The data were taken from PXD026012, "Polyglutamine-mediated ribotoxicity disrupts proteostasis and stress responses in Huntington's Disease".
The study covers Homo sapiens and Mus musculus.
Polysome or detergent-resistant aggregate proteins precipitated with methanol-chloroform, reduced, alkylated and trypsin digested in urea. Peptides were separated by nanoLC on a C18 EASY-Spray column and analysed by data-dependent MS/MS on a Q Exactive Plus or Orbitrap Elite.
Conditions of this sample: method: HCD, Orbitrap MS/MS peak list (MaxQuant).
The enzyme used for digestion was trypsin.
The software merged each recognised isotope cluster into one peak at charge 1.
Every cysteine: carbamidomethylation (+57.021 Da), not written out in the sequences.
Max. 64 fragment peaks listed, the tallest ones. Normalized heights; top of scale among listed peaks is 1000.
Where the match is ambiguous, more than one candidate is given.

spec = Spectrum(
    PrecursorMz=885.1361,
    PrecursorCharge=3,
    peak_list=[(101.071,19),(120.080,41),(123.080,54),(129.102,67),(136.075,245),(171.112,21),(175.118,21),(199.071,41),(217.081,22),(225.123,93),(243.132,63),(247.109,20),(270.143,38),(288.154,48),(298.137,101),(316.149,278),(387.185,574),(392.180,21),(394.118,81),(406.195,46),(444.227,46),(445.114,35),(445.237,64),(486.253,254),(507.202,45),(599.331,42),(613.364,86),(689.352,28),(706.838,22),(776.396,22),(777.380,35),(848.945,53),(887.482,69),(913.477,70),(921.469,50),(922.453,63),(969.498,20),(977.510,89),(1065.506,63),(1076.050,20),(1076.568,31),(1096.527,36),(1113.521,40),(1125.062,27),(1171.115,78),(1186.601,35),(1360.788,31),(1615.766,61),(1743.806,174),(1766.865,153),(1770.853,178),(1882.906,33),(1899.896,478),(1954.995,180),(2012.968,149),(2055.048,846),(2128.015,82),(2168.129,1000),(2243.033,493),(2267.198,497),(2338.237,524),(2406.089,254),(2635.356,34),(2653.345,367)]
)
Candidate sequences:
1. [+42.0106]-SSVAVLTQESFAEHRSGLVPQQIK	90%
Monoisotopic mass: 2652.3871 Da
Explained intensity: 53%
Assignments:
ion	m/z
y5	613.364
y15^2	848.945
y16^2	913.477
y17^2	977.510
y18	2055.048
y19	2168.129
y20	2267.198
y21	2338.237
b2	217.081
b3	316.149
b4	387.185
b5	486.253
b6	599.331
y1-18	129.102
y19-17^2	1076.050
b2-18	199.071
b3-18	298.137
b21-17^2	1125.062
a3	288.154
internal VA	171.112
immonium Q	101.071
immonium F	120.080